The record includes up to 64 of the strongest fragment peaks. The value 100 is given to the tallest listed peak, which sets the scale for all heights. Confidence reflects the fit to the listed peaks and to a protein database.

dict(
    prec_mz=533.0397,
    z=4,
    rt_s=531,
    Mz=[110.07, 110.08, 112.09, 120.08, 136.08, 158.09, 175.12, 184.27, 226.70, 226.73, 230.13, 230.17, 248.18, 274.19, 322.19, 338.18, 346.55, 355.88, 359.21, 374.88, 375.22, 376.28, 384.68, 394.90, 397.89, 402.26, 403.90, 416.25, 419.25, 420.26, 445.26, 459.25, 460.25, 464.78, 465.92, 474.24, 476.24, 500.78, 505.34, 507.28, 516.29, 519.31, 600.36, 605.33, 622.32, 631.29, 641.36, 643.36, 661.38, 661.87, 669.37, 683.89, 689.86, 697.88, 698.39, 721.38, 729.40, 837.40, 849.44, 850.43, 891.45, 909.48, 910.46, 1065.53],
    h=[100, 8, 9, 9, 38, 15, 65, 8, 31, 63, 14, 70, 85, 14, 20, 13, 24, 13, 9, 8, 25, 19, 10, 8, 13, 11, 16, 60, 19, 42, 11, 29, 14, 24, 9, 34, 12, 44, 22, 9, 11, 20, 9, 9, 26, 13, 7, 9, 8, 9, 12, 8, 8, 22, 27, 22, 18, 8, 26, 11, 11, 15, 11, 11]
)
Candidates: {"[+229.1629]-EDK[+229.1629]PHGSAGGLYHFR": "fairly high"}
Elemental formula: C90[13C]8H147N25[15N]2O26 | Error: +3.6 ppm | Cleavages seen: 14 of 14 | Observed mass: 2128.130 Da
Peak assignments: 110.07 -> imm(H), 230.17 -> whole tag, 175.12 -> y(1), 416.25 -> b(3)^2, 136.08 -> imm(Y), 474.24 -> b(2), 459.25 -> y(3), 698.39 -> b(10)^2 isotope, 622.32 -> y(4), 849.44 -> y(7), 464.78 -> b(4)^2, 697.88 -> b(10)^2, 322.19 -> y(2), 403.90 -> b(7)^3, 158.09 -> y(1)-NH3, 460.25 -> y(3) isotope, 230.13 -> y(3)^2, 355.88 -> b(5)^3, 669.37 -> b(9)^2, 120.08 -> imm(F), 112.09 -> imm(R-NH3), 359.21 -> b(1), 605.33 -> b(7)^2, 374.88 -> b(6)^3

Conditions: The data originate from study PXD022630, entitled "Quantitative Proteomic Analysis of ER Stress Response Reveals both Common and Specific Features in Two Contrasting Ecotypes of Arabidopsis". The sample was prepared from Arabidopsis thaliana. Proteins were proteolysed with trypsin. The peptide ions were fragmented by HCD; the mass spectrometer was Q Exactive.